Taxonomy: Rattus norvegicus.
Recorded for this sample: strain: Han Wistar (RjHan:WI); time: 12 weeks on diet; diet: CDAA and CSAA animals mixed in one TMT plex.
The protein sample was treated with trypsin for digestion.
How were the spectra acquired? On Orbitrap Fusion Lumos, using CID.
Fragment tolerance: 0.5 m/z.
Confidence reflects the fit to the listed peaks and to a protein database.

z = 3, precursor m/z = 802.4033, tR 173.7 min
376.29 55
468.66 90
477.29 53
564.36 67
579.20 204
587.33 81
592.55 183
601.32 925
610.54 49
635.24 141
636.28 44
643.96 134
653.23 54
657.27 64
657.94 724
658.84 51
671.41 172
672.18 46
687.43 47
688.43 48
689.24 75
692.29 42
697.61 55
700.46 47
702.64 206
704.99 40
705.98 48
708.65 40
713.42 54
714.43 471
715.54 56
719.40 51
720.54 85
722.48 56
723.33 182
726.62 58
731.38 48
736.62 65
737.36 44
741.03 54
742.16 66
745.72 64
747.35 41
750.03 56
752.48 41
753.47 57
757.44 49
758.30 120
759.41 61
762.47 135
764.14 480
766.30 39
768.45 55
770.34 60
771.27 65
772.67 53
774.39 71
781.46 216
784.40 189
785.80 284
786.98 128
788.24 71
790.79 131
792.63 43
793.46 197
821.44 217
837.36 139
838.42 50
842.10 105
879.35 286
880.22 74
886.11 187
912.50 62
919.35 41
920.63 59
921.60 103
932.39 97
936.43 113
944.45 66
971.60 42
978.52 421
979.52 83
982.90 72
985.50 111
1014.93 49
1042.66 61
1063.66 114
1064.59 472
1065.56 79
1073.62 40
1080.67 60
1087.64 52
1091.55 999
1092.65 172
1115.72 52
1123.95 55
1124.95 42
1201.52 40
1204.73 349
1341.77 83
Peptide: (tmt)-NTYDNVQHIIVDEAQNFR, 0.99
Modified residues: a TMT 6/10/11-plex tag on the N-terminus; Elemental formula: C102[13C]4H162N29[15N]O34; Calculated monoisotopic mass: 2404.1974 Da; Precursor error: -3.9 ppm; Backbone bonds with an ion: 13 of 17; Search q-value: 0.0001; Protein's organism: Rattus norvegicus; Order taken from the database: N1-D4, F17-R18
Ion assignments:
  564.36 y4
  601.32 b8++
  635.24 y5
  636.28 y5 isotope
  657.94 b9++
  671.41 y11++
  714.43 b10++
  723.33 b4
  764.14 b11++ or y6
  821.44 b12++
  837.36 b5
  838.42 b5 isotope
  842.10 y14++
  879.35 y7
  880.22 y7 isotope
  886.11 b13++
  921.60 b14++
  936.43 b6
  978.52 y8
  979.52 y8 isotope
  985.50 b15++
  1042.66 b16++
  1064.59 b7
  1065.56 b7 isotope
  1091.55 y9
  1092.65 y9 isotope
  1201.52 b8
  1204.73 y10
  1341.77 y11